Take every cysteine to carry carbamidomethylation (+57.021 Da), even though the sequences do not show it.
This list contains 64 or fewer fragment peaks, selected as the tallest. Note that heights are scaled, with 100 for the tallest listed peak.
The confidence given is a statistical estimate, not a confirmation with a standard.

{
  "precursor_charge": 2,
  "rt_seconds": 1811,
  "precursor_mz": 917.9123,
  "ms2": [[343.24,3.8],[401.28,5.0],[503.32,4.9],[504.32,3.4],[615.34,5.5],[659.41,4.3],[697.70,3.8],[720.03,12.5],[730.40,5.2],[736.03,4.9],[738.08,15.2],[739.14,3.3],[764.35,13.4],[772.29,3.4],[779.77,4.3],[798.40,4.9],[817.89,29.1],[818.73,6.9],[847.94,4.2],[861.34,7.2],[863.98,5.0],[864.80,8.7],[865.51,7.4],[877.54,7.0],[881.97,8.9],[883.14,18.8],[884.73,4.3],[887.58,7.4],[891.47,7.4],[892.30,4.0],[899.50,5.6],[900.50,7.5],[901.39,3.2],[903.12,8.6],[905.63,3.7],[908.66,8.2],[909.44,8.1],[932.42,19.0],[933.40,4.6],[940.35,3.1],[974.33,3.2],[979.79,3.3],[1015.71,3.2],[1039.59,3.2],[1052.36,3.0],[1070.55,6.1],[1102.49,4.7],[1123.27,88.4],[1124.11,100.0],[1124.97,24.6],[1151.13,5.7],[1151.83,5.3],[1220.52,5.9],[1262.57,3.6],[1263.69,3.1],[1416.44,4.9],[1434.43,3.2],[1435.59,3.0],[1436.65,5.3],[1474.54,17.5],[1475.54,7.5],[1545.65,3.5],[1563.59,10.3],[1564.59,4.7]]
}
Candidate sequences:
* LSCPDCGIAMDTLEPR (confidence 99%)
Elemental formula: C74H123N21O27S3
Calculated mass: 1833.8059 Da
Precursor mass error: +2.2 ppm
Share of listed intensity explained: 30%
Bonds covered: 10 of 15
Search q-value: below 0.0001
Measured neutral mass: 1833.810 Da
Fragment assignments: [(401.28, "y3"), (615.34, "y5"), (730.40, "y6"), (738.08, "y13²⁺"), (772.29, "b7-H2O"), (817.89, "y14²⁺"), (861.34, "y7"), (903.12, "b8"), (908.66, "precursor-H2O²⁺"), (932.42, "y8"), (933.40, "y8 isotope"), (974.33, "b9"), (1102.49, "y10"), (1220.52, "b11"), (1262.57, "y11"), (1263.69, "y11 isotope"), (1416.44, "b13-H2O"), (1434.43, "b13"), (1435.59, "b13 isotope"), (1474.54, "y13"), (1475.54, "y13 isotope"), (1545.65, "b14-H2O"), (1563.59, "b14"), (1564.59, "b14 isotope")]

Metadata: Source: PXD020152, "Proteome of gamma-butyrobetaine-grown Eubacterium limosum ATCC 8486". The specimen is from Eubacterium limosum. The sample: strain: ATCC 8486; genome: CP019962.1; material: cells; treatment: gamma-butyrobetaine as growth substrate; dose: 50 mM; medium: defined anaerobic low salt medium. The protease used was trypsin. The instrument in this experiment was Orbitrap Fusion. Fragment masses are of low resolution, good to about 0.5 m/z.